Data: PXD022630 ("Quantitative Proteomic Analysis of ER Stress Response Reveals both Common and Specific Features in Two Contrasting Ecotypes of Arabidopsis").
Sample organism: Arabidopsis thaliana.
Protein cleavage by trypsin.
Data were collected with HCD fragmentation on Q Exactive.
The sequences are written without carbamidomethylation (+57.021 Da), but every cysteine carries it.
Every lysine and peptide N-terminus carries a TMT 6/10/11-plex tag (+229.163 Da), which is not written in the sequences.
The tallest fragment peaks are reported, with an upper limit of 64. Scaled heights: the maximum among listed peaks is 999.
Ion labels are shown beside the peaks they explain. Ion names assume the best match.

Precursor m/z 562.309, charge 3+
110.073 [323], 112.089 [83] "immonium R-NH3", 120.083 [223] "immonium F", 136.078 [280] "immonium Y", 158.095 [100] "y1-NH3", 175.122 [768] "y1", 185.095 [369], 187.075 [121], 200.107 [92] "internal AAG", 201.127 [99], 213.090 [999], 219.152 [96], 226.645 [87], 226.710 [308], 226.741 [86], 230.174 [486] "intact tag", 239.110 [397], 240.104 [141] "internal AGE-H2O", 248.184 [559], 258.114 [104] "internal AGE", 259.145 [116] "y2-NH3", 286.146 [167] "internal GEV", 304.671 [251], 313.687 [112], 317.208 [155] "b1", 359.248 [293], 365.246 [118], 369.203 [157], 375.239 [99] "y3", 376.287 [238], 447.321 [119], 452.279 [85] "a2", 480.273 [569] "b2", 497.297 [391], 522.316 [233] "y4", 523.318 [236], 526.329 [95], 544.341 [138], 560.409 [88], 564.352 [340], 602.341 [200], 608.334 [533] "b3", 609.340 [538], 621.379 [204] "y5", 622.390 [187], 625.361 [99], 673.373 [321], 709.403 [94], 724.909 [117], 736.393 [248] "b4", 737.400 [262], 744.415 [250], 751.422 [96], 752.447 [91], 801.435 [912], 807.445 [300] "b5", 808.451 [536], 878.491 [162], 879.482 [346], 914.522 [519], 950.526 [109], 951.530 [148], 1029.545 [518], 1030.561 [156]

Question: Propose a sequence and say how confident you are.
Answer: SYQQAAGEVFVTR (confidence 0.99)

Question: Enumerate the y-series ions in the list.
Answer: y1, y3, y4 and y5.